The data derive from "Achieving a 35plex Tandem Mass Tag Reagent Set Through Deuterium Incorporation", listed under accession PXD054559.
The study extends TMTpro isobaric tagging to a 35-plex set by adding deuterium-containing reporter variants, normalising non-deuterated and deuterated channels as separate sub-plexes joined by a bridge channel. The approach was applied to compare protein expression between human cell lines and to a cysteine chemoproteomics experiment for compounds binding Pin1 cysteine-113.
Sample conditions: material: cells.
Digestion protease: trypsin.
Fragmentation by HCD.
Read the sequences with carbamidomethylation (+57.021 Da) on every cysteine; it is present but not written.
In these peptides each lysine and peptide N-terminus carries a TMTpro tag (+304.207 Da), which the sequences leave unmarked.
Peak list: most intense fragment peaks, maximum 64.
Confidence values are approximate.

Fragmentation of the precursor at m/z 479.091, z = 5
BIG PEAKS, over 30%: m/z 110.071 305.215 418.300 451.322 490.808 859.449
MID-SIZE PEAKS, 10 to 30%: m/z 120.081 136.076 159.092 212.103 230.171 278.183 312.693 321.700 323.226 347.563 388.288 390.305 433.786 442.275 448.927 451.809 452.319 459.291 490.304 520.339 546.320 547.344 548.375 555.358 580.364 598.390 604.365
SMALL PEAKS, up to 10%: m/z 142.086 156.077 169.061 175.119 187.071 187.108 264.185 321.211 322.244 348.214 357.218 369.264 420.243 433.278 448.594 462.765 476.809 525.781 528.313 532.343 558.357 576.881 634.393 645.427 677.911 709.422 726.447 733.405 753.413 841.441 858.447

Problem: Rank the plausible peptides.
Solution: LHSAPNLSDLHVVRPK, 0.99

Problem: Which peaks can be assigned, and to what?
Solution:
  110.071 imm. H
  278.183 b2²⁺
  305.215 cleaved tag
  312.693 b3-H2O²⁺
  321.700 b3²⁺
  348.214 b4-H2O²⁺
  357.218 b4²⁺
  390.305 a1
  418.300 b1
  451.322 y1
  451.809 y5²⁺
  462.765 b6²⁺
  520.339 y6²⁺
  548.375 y2
  555.358 b2
  576.881 y7²⁺
  634.393 y8²⁺
  677.911 y9²⁺

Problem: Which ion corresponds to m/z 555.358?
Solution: m/z 555.358 is labelled b2, which refers to the first 2 residues (LH), charge 1+.